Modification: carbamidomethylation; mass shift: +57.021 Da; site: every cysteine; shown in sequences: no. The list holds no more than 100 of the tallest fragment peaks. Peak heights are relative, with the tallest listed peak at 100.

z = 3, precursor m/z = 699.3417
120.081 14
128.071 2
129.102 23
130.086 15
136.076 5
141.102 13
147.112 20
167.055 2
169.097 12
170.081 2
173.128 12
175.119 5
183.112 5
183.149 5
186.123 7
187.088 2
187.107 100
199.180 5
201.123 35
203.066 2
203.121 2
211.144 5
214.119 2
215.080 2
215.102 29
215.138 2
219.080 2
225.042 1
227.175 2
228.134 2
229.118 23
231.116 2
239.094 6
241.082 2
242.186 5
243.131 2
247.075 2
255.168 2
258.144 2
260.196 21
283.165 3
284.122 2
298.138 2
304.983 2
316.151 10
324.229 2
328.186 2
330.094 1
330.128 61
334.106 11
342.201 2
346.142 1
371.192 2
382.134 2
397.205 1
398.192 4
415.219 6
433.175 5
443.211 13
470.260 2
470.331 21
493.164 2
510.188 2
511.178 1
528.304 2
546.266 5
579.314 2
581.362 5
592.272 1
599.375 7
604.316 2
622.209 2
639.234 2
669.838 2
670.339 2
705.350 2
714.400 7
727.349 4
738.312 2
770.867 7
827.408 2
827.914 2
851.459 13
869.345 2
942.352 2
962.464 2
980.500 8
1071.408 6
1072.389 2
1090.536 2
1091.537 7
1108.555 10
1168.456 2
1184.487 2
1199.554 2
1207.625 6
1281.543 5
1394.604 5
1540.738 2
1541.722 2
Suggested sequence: N(+0.98)VDLLSDMVQEHDEPILK, very high, 99%
Modified residues: deamidation on N1
Intensity explained: 79%
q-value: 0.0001
From protein: Nucleosome assembly protein 1-like 1 (Nap1l1, P28656)
Organism: Mus musculus
Neutral mass: 2095.003 Da
Residues the ladder does not order: N1-V2, P15-I16
Interpreted peaks: 147.112 y1+; 260.196 y2+; 470.331 y4+; 599.375 y5+; 714.400 y6+; 851.459 y7+; 980.500 y8+; 1108.555 y9+; 1207.625 y10+; 604.316 y10++; 669.838 y11++; 727.349 y12++; 1540.738 y13+; 770.867 y13++; 827.408 y14++; 215.102 b2+; 330.128 b3+; 443.211 b4+; 129.102 y1-H2O+; 130.086 y1-NH3+; 242.186 y2-H2O+; 581.362 y5-H2O+; 1091.537 y9-NH3+; 546.266 y9-NH3++; 187.107 a2+; 415.219 a4+; 173.128 int(LS-CO); 183.112 int(LS-H2O); 183.149 int(PI-CO); 199.180 int(LL-CO); 201.123 int(LS); 203.066 int(SD); 203.121 int(MV-CO); 211.144 int(PI); 219.080 int(DM-CO); 227.175 int(LL); 228.134 int(VQ); 229.118 int(DL); 231.116 int(MV); 247.075 int(DM); 298.138 int(LSD-H2O); 316.151 int(LSD); 324.229 int(PIL); 328.186 int(VDL); 334.106 int(SDM); 342.201 int(DLL); 346.142 int(DMV); 382.134 int(EHD); 433.175 int(SDMV); 510.188 int(QEHD); 511.178 int(EHDE); 670.339 y11++ isotope; 827.914 y14++ isotope

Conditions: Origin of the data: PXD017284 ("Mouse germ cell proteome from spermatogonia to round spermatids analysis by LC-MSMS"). Source organism: Mus musculus. Experimental condition: material: male germ cells; fraction: fraction 1. The digest was prepared with trypsin. The mass spectrometer used was Q Exactive HF, with HCD as the fragmentation method.